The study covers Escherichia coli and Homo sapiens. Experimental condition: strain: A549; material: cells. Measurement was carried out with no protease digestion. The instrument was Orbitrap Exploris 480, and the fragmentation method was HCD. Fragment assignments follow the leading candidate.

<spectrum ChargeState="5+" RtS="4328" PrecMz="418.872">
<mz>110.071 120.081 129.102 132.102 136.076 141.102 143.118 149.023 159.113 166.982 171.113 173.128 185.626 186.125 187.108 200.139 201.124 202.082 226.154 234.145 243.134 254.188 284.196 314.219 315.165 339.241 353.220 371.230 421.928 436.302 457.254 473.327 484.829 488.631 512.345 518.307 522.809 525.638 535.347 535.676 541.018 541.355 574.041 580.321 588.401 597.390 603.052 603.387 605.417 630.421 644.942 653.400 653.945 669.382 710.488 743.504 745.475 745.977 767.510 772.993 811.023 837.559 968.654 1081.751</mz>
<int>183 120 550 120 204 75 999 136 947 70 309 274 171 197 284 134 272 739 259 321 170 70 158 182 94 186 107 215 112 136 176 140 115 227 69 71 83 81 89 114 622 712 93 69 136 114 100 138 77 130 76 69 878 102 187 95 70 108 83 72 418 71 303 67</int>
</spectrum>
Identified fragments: y1 +L 132.102 | y5 630.421 | y6 +L 743.504 | y7 2+ +K 436.302 | y8 +P 968.654 | y8 2+ 484.829 | y10 2+ +KL 605.417 | y11 2+ +P 653.945 | y12 2+ +L 710.488 | y13 2+ +N 767.510 | y14 2+ +S 811.023 | y14 3+ 541.018 | y15 3+ +V 574.041 | y16 3+ +S 603.052 | b2 +GL 171.113 | b3 +I 284.196 | b4 +S 371.230 | y2-H2O 243.134 | y11-H2O 2+ 644.942 | b4-H2O 353.220 | a2 143.118 | int(SNL) 315.165 | int(LPK) 339.241 | y14 3+ isotope 541.355 | y16 3+ isotope 603.387
Best hit: GLISVSNLPKLPKLKKLEL
Confidence: near certain, 99%
Alternatives: none in contention
Formula: C98H176N24O25
Share of listed intensity explained: 47%
Bond coverage: 13 of 18
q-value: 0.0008
From protein: Acidic leucine-rich nuclear phosphoprotein 32 family member B (ANP32B, Q92688)
Protein's organism: Homo sapiens